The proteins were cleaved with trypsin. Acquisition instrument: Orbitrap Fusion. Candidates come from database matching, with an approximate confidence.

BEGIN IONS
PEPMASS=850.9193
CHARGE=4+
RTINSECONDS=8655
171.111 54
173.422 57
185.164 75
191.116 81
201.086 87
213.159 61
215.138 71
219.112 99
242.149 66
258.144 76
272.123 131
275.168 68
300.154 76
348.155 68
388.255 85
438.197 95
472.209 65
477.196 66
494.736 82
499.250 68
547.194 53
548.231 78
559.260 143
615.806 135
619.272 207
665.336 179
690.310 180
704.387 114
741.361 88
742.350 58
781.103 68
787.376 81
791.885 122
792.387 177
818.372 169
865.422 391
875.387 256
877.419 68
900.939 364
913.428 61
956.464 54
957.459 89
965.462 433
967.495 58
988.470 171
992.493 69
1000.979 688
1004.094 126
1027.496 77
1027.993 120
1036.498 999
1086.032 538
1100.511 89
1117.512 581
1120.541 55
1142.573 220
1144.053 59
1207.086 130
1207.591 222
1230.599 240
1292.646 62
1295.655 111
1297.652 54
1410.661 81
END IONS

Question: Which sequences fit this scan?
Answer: FAEEAAAQGLEIVAAEAFTADSNKDFSTQLQK, 0.99

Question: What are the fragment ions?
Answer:
ion	m/z
y2	275.168
y3	388.255
y6	704.387
y11	1295.655
y13++	741.361
y14++	791.885
y15++	865.422
y16++	900.939
y17++	965.462
y18++	1000.979
y19++	1036.498
y20++	1086.032
y21++	1142.573
y22++	1207.086
b2	219.112
b3	348.155
b4	477.196
b5	548.231
b6	619.272
b7	690.310
b8	818.372
b9	875.387
b10	988.470
b11	1117.512
b12	1230.599
y2-NH3	258.144
y17-H2O++	956.464
y19-H2O++	1027.496
y19-NH3++	1027.993
a2	191.116
GL internal	171.111
IV-CO internal	185.164
AE internal	201.086
IV internal	213.159
QL internal	242.149
EAA internal	272.123
GLE internal	300.154
y14++ iso1	792.387
y22++ iso1	1207.591